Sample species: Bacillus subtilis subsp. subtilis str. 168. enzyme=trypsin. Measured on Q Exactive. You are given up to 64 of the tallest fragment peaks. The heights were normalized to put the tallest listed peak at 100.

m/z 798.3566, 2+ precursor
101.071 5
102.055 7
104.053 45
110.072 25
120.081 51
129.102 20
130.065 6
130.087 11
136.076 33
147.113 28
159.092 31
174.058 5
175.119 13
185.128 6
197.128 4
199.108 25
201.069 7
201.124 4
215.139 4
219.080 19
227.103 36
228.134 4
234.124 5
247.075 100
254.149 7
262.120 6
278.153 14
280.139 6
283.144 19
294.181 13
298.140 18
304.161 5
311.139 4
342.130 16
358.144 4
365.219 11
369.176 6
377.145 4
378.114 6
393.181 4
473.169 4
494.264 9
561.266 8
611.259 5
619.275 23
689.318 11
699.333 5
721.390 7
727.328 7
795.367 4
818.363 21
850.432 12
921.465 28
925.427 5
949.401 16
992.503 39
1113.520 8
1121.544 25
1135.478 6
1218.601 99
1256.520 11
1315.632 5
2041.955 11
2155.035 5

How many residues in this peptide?
Its length is 14 residues.

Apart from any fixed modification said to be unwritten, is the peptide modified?
None to report.

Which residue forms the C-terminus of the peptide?
Residue: lysine (K).

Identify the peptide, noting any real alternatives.
MDMPEAAENLEAFK
Posterior probability: 99%

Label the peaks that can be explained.
147.113: y1 | 294.181: y2 | 365.219: y3 | 494.264: y4 | 721.390: y6 | 850.432: y7 | 921.465: y8 | 992.503: y9 | 1121.544: y10 | 1218.601: y11 | 247.075: b2 | 378.114: b3 | 129.102: y1-18 | 130.087: y1-17 | 219.080: a2 | 199.108: int. PE-28 | 227.103: int. PE | 228.134: int. NL | 298.140: int. PEA | 358.144: int. MPE | 369.176: int. PEAA | 473.169: int. DMPE | 102.055: imm. E | 104.053: imm. M | 120.081: imm. F